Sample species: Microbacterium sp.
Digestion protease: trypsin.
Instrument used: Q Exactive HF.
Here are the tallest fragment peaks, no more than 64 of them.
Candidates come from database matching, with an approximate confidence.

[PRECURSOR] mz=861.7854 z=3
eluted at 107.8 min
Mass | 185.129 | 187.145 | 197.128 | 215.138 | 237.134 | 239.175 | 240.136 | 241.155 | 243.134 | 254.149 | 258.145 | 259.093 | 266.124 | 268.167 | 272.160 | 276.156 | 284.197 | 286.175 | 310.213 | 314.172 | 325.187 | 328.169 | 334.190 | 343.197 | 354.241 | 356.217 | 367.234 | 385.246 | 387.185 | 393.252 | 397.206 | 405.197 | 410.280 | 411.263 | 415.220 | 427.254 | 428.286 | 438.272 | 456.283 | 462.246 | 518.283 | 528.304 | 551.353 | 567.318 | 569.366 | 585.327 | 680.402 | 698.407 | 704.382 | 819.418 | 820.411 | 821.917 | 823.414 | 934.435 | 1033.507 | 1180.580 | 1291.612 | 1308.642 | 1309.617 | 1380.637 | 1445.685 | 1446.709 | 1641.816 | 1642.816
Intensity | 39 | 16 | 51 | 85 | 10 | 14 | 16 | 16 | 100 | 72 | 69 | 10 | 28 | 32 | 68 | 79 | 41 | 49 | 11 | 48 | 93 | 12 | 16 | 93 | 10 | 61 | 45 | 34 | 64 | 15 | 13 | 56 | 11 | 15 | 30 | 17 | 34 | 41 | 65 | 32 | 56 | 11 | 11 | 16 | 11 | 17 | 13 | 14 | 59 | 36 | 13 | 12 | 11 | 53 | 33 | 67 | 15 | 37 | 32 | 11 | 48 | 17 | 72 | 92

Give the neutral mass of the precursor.
Applying (m/z − 1.00728) × 3 yields 2582.334 Da.

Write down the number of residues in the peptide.
23 amino acid residues.

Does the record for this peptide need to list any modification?
Negative.

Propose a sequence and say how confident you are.
- LGITALELMPVHQFVDDSVLEEK (prob. 99%)

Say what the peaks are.
185.129: AL internal, 187.145: IT-CO internal, 197.128: PV internal, 215.138: IT internal, 237.134: VH internal, 243.134: LE internal, 254.149: GIT-H2O internal, 258.145: y2-H2O, 259.093: EE internal, 266.124: HQ internal, 268.167: ITA-H2O internal, 272.160: GIT internal, 276.156: y2, 284.197: b3, 286.175: ITA internal, 314.172: ALE internal, 328.169: MPV internal, 334.190: PVH internal, 343.197: GITA internal, 356.217: LEL internal, 367.234: b4-H2O, 385.246: b4, 387.185: y3-H2O, 405.197: y3, 415.220: TALE internal, 427.254: ALEL internal, 428.286: a5, 438.272: b5-H2O, 456.283: b5, 462.246: PVHQ internal, 518.283: y4, 551.353: b6-H2O, 569.366: b6, 680.402: b7-H2O, 698.407: b7, 704.382: y6, 819.418: y7, 934.435: y8, 1033.507: y9, 1180.580: y10, 1291.612: y11-NH3, 1308.642: y11, 1445.685: y12, 1641.816: y14, 1642.816: y14 isotope

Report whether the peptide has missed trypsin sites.
No, none.

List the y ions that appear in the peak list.
y2, y3, y4, y6, y7, y8, y9, y10, y11, y12 and y14.

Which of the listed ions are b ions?
b3, b4, b5, b6 and b7.

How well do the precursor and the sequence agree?
The calculated m/z is 861.7840, so the error is +1.6 ppm.